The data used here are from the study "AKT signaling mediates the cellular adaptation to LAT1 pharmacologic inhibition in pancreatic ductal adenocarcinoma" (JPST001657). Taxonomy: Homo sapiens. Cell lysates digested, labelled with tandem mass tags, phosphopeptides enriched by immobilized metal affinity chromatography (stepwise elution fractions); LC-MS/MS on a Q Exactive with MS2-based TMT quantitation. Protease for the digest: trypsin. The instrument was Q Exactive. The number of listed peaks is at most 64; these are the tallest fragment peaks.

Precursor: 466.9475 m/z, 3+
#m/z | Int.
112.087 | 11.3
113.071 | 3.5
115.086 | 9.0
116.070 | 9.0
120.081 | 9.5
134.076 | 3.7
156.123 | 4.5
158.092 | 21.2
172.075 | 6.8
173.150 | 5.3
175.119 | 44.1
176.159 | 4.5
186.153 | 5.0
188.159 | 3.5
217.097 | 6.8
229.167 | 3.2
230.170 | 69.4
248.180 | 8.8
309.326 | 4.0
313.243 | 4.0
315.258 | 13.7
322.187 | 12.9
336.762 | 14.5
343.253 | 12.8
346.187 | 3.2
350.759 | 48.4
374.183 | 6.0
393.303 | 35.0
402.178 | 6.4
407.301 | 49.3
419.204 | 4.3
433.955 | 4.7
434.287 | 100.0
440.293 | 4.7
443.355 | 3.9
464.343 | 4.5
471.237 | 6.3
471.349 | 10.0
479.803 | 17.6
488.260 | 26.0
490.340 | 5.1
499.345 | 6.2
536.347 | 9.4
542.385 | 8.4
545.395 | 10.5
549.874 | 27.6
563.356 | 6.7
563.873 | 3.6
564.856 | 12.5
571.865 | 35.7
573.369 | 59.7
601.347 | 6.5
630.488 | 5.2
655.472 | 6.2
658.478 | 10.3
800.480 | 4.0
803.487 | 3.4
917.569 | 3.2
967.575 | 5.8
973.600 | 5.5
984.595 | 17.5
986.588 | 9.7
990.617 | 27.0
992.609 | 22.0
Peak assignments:
m/z 112.087: imm(R-NH3)
m/z 120.081: imm(F)
m/z 158.092: y1-NH3
m/z 175.119: y1
m/z 230.170: intact tag
m/z 315.258: a1
m/z 322.187: y2
m/z 343.253: b1
m/z 350.759: b2^2
m/z 407.301: b3^2
m/z 434.287: parent-H3PO4^3
m/z 479.803: y6-H3PO4^2
m/z 488.260: y4-H3PO4
m/z 490.340: b5-H3PO4^2
m/z 563.873: b6-H3PO4^2
m/z 601.347: y5-H3PO4
Top candidate: (+229.16)-IK(+229.16)LPS(+79.97)FR 99%
Mods: a TMT 6/10/11-plex tag on the N-terminus, a TMT 6/10/11-plex tag on K2 and phosphorylation on S5 | Molecular formula: C57[13C]8H110N13[15N]2O16P | Theoretical neutral mass: 1397.8202 Da | Mass error: +0.4 ppm | Intensity explained: 48% | Bond coverage: 5 of 6 | Protein: Protein AHNAK2 (AHNAK2, Q8IVF2) | Location: 4958-4964 | Precursor neutral mass: 1397.821 Da | Residues whose order the peaks leave open: P4-S5